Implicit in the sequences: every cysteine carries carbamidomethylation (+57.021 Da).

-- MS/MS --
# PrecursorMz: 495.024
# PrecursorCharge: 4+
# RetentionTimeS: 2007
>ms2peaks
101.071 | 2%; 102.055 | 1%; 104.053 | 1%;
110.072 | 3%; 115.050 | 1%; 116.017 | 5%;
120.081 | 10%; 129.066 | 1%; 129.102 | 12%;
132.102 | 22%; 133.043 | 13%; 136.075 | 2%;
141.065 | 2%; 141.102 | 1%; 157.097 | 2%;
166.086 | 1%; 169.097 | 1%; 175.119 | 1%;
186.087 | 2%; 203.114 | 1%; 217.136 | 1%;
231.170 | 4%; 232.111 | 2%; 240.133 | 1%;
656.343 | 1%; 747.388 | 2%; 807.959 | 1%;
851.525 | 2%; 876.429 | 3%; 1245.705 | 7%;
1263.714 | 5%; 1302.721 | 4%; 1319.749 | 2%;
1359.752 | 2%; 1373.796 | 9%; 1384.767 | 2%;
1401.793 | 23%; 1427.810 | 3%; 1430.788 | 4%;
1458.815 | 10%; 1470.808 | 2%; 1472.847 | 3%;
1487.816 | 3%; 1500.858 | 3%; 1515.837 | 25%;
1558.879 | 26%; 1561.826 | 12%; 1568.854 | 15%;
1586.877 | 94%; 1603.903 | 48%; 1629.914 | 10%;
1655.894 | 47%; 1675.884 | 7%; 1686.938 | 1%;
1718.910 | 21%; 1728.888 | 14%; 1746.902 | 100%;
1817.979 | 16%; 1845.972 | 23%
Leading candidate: FSRRAEEKIKGVGGACVL (prob. 99%)
Molecular formula: C85H145N27O25S
Calculated monoisotopic mass: 1976.0626 Da
Explained intensity: 72%
Bond coverage: 10 of 17
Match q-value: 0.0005
Protein: Large ribosomal subunit protein uL15 (Rpl27a, P14115)
Neutral mass: 1976.067 Da
Identified fragments: 132.102 y1, 231.170 y2, 747.388 b6, 876.429 b7, 1245.705 b10, 1302.721 b11, 1401.793 b12, 1458.815 b13, 1515.837 b14, 1586.877 b15, 1746.902 b16, 1845.972 b17, 1384.767 b12-NH3, 1568.854 b15-H2O, 1728.888 b16-H2O, 1373.796 a12, 1558.879 a15, 1718.910 a16, 1817.979 a17, 101.071 int(GA-CO), 115.050 int(GG), 129.066 int(GA), 129.102 int(GV-CO), 157.097 int(GV), 186.087 int(GGA), 102.055 imm(E), 120.081 imm(F), 133.043 imm(C(cam))

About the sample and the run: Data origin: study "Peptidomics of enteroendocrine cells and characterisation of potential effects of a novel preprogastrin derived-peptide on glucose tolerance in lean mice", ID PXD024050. Sample organism: Mus musculus. Protease: none. The mass spectrometer used for acquisition was Q Exactive.